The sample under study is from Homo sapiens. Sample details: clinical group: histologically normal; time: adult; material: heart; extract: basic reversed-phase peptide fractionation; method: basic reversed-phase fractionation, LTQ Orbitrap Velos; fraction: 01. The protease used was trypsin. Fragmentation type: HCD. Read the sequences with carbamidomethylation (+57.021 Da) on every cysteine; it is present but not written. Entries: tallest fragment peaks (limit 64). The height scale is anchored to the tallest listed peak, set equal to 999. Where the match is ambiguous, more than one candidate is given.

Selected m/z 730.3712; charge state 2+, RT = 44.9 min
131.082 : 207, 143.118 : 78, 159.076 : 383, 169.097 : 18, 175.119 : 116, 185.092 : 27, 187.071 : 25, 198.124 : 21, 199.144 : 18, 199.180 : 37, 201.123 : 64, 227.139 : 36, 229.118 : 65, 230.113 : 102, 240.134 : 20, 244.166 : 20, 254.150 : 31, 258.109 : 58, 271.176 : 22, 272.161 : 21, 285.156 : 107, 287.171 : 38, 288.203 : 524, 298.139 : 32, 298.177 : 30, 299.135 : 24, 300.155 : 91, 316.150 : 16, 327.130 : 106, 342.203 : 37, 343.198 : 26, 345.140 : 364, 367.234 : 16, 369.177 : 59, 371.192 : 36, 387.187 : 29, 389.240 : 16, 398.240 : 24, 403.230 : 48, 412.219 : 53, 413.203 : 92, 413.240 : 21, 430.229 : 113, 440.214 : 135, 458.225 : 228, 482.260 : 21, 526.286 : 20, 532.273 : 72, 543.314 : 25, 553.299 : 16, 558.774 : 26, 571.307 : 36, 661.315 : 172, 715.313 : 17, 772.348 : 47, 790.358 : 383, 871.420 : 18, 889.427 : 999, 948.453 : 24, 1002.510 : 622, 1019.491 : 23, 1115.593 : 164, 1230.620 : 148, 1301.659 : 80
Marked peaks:
y1: 175.12
y2: 288.20
y3: 403.23
y4: 532.27
y5: 661.32
y6: 790.36
y7: 889.43
y8: 1002.51
y9: 1115.59
y10: 1230.62
y11: 1301.66
b2: 159.08
b3: 230.11
b4: 345.14
b5: 458.23
b6: 571.31
y2-NH3: 271.18
y6-H2O: 772.35
y7-H2O: 871.42
b4-H2O: 327.13
b5-H2O: 440.21
b6-H2O: 553.30
a2: 131.08
a5: 430.23
a6: 543.31
internal AN[+0.9840]: 187.07
internal N[+0.9840]L-CO: 201.12
internal N[+0.9840]L: 229.12
internal AAN[+0.9840]: 258.11
internal AN[+0.9840]L: 300.16
internal N[+0.9840]LI: 342.20
internal AAN[+0.9840]L: 371.19
internal AN[+0.9840]LI: 413.24
ID: SAAN[+0.9840]LIVEEEDLR
Estimated confidence: 99%
Mods: deamidation on N4; Molecular formula: C61H102N16O25; Calculated monoisotopic mass: 1458.7202 Da; Bond coverage: 11 of 12; Protein's organism: Homo sapiens